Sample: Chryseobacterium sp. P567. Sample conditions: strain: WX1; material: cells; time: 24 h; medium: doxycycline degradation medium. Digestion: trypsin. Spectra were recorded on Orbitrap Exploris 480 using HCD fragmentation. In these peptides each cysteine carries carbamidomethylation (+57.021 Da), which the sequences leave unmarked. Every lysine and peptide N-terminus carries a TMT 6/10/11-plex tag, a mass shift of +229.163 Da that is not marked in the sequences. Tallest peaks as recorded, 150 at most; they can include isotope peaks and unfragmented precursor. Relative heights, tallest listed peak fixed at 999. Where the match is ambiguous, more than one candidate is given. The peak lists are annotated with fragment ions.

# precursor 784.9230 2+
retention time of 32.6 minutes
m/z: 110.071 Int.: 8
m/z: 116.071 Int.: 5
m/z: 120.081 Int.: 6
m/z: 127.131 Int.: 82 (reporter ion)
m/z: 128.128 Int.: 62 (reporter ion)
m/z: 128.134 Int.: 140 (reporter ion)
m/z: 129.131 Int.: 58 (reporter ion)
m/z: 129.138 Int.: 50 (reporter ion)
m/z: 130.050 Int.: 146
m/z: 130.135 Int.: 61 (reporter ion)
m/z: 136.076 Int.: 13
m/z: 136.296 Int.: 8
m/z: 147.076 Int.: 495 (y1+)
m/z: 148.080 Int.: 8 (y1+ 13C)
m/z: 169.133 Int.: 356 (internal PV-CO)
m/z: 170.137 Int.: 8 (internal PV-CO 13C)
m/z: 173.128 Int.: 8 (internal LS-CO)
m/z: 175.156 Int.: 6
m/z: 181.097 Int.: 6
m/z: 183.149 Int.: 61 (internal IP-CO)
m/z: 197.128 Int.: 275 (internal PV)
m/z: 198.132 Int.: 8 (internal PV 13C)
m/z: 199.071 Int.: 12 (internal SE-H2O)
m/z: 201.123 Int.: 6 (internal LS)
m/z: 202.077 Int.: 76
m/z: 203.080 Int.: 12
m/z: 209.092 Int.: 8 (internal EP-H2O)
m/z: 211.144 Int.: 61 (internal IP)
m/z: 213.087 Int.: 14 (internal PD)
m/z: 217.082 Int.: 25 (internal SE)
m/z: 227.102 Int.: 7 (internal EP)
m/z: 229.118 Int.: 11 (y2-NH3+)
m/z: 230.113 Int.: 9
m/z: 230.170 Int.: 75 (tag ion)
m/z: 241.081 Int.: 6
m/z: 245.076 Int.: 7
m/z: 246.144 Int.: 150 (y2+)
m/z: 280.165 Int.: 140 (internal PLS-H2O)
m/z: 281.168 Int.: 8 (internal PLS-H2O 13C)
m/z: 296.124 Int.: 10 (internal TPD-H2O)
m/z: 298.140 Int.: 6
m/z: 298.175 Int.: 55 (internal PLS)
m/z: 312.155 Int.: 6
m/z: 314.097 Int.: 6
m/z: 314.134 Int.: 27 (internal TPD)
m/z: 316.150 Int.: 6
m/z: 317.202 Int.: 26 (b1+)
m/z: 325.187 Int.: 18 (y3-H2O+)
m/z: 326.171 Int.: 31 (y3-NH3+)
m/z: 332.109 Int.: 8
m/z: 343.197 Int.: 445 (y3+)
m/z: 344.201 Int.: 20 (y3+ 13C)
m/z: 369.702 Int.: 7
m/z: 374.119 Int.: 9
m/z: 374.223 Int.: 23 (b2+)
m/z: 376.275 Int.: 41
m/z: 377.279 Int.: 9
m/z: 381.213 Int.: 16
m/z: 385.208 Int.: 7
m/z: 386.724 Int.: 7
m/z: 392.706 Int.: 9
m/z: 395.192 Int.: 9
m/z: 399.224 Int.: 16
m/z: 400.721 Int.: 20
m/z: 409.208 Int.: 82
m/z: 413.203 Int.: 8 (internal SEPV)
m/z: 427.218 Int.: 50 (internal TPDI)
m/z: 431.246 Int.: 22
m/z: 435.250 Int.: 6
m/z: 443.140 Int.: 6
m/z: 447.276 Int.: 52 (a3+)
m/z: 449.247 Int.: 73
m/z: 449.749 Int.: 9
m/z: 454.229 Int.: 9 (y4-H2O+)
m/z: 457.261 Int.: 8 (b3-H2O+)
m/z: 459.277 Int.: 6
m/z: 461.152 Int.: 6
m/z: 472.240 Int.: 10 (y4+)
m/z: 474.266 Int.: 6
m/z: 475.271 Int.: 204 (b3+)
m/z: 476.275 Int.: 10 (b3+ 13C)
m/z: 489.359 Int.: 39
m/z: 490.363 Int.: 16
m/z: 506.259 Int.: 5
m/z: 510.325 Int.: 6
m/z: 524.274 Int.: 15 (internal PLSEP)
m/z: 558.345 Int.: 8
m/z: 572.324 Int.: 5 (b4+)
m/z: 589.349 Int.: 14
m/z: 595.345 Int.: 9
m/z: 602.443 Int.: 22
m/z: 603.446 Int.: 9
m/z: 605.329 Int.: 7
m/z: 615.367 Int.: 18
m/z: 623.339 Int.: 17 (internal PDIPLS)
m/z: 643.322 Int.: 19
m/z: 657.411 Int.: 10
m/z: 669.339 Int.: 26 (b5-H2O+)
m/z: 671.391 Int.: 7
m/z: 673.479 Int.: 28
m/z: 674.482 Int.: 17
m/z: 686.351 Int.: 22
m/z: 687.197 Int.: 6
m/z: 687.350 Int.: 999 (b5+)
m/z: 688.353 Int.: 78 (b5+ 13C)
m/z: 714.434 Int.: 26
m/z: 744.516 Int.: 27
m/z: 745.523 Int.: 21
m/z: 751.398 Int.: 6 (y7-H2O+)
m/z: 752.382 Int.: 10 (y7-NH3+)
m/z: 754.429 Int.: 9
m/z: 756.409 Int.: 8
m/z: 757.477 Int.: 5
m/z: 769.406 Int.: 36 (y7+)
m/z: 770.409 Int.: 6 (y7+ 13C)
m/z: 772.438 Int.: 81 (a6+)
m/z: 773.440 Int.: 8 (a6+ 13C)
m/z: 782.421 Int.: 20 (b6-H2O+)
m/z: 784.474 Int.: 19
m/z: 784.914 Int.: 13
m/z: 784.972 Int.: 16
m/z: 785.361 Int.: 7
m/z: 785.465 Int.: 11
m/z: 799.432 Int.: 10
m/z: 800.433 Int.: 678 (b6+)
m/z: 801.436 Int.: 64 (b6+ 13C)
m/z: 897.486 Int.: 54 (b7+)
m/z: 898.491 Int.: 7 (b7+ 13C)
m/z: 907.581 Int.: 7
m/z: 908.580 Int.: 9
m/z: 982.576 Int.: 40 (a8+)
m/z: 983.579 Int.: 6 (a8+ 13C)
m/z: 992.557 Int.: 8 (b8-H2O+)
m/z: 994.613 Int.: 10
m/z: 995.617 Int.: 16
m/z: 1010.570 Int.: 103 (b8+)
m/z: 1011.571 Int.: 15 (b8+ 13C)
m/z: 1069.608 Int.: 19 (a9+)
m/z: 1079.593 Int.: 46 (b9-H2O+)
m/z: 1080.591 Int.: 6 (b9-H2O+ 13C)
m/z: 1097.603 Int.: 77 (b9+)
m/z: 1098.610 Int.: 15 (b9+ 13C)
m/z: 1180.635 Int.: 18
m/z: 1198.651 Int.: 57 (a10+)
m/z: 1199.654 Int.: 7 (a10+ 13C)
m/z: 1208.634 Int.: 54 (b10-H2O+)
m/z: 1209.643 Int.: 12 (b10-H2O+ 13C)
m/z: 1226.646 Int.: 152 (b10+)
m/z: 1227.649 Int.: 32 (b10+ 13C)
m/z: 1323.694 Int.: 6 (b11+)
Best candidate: SGTPDIPLSEPVQ
Match probability: 0.99
Share of listed intensity explained: 83%; Bond coverage: 12 of 12; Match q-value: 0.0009; From protein: Cupin (EU348_09015, A0A411DLV4); Neutral mass: 1567.831 Da; Peptide ends: one end was not made by the enzyme